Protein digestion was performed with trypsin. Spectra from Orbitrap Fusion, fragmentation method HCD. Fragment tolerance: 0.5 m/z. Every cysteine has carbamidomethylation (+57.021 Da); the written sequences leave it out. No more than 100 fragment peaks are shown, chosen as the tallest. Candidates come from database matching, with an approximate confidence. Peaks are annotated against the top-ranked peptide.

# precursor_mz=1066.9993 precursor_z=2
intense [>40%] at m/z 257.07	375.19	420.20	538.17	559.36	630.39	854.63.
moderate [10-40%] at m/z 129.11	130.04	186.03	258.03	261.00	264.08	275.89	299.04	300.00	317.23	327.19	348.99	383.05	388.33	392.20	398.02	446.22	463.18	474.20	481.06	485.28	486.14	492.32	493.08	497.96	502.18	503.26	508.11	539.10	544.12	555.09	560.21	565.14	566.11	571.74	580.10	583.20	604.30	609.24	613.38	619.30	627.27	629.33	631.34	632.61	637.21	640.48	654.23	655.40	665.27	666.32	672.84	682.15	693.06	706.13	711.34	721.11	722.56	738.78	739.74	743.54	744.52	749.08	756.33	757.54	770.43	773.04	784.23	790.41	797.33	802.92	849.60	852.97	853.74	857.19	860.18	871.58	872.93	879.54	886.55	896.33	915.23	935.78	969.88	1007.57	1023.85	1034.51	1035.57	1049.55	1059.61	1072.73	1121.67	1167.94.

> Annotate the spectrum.
317.23 y3
388.33 y4
502.18 y5
559.36 y6
630.39 y7
743.54 y8
871.58 y9
1034.51 y10
1121.67 y11
129.11 b2
257.07 b3
420.20 b4
583.20 b5
654.23 b6
711.34 b7
485.28 y5-NH3
613.38 y7-NH3
637.21 b6-NH3
392.20 a4
631.34 y7 isotope

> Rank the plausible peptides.
AGQYYAGDGESYQIAGNAGLK
Match probability: 0.99

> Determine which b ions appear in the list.
b2, b3, b4, b5, b6 and b7.

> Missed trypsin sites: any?
The peptide contains none.

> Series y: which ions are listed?
y3, y4, y5, y6, y7, y8, y9, y10 and y11.

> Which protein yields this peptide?
TonB-dependent receptor (HKX05_19900, A0A7Y7QYJ5, Sphingomonas sanguinis), residues 216 to 236.